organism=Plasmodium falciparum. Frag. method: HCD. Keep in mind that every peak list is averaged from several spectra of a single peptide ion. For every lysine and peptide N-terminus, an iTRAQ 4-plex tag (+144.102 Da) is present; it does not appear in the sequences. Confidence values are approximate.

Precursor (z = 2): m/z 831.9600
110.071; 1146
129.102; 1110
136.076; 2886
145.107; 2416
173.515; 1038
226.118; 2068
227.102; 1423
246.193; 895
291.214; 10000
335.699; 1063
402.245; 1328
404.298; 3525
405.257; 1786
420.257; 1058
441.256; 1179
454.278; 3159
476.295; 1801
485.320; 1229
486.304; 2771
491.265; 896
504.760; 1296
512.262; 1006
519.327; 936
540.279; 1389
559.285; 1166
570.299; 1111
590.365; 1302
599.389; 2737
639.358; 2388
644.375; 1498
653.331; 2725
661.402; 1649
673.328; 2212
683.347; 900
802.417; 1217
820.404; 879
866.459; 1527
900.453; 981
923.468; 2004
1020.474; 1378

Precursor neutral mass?
1661.905 Da, the result of (m/z minus 1.00728) times 2.

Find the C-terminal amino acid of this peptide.
It is lysine (K).

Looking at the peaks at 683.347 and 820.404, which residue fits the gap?
Spacing 137.057 -> histidine (H), residue mass 137.059.

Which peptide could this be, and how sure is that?
LVELLMHNDYK (prob. 0.99)

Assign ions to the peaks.
291.214 [y1+]; 454.278 [y2+]; 683.347 [y4+]; 820.404 [y5+]; 486.304 [b3+]; 599.389 [b4+]; 110.071 [imm H]; 136.076 [imm Y]; 145.107 [tag ion]